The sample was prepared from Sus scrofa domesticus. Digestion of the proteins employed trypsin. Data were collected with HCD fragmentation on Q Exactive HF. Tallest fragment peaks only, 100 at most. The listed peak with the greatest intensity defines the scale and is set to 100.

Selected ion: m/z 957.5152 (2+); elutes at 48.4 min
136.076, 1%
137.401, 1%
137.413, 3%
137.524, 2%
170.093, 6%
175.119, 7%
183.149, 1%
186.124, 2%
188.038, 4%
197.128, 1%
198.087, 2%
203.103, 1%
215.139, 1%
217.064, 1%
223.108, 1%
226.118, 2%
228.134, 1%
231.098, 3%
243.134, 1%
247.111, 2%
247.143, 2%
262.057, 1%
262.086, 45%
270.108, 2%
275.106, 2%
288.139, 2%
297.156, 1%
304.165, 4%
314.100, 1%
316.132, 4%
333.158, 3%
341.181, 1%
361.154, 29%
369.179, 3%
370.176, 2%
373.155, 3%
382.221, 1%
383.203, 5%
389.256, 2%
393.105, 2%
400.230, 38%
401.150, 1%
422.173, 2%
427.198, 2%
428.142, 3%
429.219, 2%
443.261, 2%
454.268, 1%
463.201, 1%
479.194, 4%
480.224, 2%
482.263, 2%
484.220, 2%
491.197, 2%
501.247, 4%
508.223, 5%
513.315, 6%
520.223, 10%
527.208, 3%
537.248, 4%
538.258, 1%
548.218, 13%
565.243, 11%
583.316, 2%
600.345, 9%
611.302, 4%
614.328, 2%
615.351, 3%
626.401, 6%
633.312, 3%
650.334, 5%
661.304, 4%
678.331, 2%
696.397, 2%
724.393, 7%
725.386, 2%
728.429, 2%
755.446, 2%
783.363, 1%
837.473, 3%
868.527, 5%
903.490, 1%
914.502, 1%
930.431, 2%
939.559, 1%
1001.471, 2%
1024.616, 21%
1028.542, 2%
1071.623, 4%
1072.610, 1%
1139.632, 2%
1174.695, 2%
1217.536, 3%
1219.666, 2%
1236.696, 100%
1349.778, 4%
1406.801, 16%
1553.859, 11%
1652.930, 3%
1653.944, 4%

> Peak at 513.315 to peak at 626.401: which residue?
Gap 113.086: leucine or isoleucine (L/I), residue mass 113.084.

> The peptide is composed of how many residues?
Residues: 17.

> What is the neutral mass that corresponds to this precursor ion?
Neutral mass: 1913.016 Da; formula: (m/z − 1.00728) × 2.

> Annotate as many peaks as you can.
1236.696 -> y11 | 262.086 -> b2 | 400.230 -> y3 | 361.154 -> b3 | 1024.616 -> y9 | 1406.801 -> y13 | 565.243 -> b5 | 1553.859 -> y14 | 175.119 -> y1 | 626.401 -> y5 | 513.315 -> y4 | 868.527 -> y7 | 650.334 -> a6 | 383.203 -> y3-NH3 | 508.223 -> b4 | 537.248 -> a5 | 1653.944 -> y15 M+1 | 611.302 -> internal PDGVLE | 501.247 -> b5-CH4SO | 304.165 -> internal VFG | 1349.778 -> y12 | 333.158 -> a3 | 1652.930 -> y15 | 369.179 -> internal PDGV | 482.263 -> internal PDGVL | 1219.666 -> y11-NH3 | 247.111 -> internal M[Oxidation]V | 614.328 -> b6-CH4SO | 678.331 -> b6 | 755.446 -> y6 | 270.108 -> internal PDG | 247.143 -> internal VF | 480.224 -> a4 | 226.118 -> internal PQ | 198.087 -> b2-CH4SO | 297.156 -> b3-CH4SO | 243.134 -> internal LE | 215.139 -> internal LE-CO | 382.221 -> y3-H2O

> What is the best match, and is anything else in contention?
#1 [Carbamidomethyl]-GM[Oxidation]VFGIPDGVLELIPQR (85%)

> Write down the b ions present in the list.
b2, b3, b4, b5 and b6.

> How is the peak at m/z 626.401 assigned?
m/z 626.401 is assigned as y5, that is, the last 5 residues (LIPQR), charge 1+.

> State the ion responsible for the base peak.
m/z 1236.696 is due to y11, that is, the last 11 residues (PDGVLELIPQR), charge 1+.